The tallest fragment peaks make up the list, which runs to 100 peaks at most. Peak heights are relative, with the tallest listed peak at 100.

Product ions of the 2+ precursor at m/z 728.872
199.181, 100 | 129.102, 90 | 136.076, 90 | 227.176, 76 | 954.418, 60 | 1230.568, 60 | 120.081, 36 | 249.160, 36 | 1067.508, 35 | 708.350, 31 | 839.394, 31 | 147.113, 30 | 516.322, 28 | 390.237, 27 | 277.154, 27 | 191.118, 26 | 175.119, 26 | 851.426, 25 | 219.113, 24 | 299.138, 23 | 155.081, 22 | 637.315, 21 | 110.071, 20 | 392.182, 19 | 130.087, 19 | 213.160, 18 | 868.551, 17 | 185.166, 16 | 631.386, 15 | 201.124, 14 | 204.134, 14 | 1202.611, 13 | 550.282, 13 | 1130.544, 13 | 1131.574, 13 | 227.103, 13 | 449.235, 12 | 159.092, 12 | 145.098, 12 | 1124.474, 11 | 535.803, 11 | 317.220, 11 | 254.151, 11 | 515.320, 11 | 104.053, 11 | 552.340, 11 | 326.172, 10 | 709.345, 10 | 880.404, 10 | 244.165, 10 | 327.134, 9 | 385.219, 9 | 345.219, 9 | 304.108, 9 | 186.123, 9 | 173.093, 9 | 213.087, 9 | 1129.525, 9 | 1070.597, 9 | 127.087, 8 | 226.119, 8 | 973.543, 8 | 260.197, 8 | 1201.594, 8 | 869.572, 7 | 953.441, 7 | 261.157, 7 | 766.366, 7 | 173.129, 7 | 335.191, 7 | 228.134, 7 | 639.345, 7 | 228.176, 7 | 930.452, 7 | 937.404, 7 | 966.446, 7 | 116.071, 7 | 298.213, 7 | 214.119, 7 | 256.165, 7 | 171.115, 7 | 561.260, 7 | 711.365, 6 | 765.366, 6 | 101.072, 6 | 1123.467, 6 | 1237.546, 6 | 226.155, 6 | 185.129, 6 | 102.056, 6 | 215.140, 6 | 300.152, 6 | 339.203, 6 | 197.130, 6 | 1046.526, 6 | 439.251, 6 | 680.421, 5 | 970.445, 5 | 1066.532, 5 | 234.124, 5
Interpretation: IIYLN(deam)MASTNSTK
Estimated probability: 99%
Alternatives: nothing close
Modified residues: deamidation on N5; Monoisotopic mass: 1455.7279 Da; Bond coverage: 10 of 12; Order taken from the database: S11-T12
Interpreted peaks:
- 104.053: imm(M)
- 129.102: y1-H2O
- 130.087: y1-NH3
- 136.076: imm(Y)
- 147.113: y1
- 199.181: a2
- 227.176: b2
- 335.191: y3
- 390.237: b3
- 392.182: YLN(deam) internal
- 449.235: y4
- 550.282: y5
- 637.315: y6
- 708.350: y7
- 839.394: y8
- 954.418: y9
- 1067.508: y10
- 1230.568: y11

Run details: The sample was taken from Maribacter sp. MAR_2009_72. Experimental condition: strain: MAR_2009_72 (DSM 29384); material: cells; medium: HaHa_100V with 0.3 g/L casamino acids; treatment: galactose; dose: 2 g/L; time: harvest at OD600 0.25. Proteolysis: trypsin. The peptide ions were fragmented by HCD; the mass spectrometer was Q Exactive HF.